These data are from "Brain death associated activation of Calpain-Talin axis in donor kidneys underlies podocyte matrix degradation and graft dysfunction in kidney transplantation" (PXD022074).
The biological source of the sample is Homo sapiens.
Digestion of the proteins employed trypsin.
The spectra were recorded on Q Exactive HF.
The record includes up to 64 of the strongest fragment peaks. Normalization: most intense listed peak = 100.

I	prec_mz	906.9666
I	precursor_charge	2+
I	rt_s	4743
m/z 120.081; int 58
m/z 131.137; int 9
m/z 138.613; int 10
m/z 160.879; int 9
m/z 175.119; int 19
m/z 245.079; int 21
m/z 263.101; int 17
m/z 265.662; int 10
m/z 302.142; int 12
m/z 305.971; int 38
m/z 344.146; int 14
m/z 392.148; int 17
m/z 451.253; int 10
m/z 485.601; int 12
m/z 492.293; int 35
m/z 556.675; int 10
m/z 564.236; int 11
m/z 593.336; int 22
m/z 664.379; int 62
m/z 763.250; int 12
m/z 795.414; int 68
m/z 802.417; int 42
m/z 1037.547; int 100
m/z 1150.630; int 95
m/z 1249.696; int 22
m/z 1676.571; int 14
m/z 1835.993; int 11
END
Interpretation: ATFDEVLELMATGFLR (confidence 0.99)
Elemental formula: C82H129N19O25S | Monoisotopic mass: 1811.9128 Da | Mass error: +3.2 ppm | Matched intensity: 74% | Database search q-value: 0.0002 | From protein: HEAT repeat-containing protein 5B (HEATR5B, Q9P2D3) | Organism: Homo sapiens | Measured neutral mass: 1811.919 Da | Residues the ladder does not order: A1-E5, E8-L9, G13-L15
Annotation:
120.08 imm(F)
175.12 y1
245.08 int(DE)
263.10 int(FD)
344.15 int(DEV)
392.15 int(FDE)
492.29 y4
564.24 b5
593.34 y5
664.38 y6
795.41 y7
1037.55 y9
1150.63 y10
1249.70 y11